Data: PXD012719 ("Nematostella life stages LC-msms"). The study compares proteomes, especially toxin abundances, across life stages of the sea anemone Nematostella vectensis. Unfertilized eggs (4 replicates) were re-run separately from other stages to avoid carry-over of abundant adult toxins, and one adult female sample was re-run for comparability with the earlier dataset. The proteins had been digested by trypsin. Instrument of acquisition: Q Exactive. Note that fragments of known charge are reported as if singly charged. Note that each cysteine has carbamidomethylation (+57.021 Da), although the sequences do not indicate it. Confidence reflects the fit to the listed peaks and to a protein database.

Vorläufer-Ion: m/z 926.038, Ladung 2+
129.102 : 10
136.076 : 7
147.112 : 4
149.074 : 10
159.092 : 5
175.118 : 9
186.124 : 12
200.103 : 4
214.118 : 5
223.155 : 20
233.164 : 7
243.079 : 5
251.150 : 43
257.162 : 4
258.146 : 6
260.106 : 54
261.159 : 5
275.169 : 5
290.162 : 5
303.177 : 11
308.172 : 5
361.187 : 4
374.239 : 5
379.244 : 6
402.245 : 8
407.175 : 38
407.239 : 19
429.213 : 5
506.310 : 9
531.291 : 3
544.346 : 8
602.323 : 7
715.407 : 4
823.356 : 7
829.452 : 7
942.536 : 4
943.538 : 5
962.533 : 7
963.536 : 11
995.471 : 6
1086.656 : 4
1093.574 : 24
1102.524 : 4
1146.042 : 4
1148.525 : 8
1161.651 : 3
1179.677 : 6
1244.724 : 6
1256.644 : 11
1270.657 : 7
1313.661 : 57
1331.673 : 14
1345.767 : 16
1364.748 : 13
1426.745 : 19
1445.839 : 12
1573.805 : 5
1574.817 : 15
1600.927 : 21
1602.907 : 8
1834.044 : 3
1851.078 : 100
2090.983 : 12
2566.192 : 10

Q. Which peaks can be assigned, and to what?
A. {"y1": 147.112, "y2": 275.169, "y3": 374.239, "y5": 544.346, "y10": 1086.656, "y12": 1244.724, "y13": 1345.767, "y16": 1600.927, "b2": 251.150, "b3": 308.172, "b4": 407.239, "b5": 506.310, "b12": 1179.677, "b14": 1364.748, "y1-H2O": 129.102, "y2-H2O": 257.162, "y2-NH3": 258.146, "b3-H2O": 290.162, "b12-H2O": 1161.651, "a2": 223.155, "a4": 379.244, "p": 1851.078}

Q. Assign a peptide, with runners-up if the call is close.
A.
- HLGVVTSATSLIQGLVQK (prob. 99%)

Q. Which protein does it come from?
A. AP-2 complex subunit alpha (NEMVEDRAFT_v1g236331, A7RH33), residues 199 to 216.

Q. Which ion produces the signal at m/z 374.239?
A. The identity of the m/z 374.239 peak is y3: the last 3 residues (VQK), charge 1+.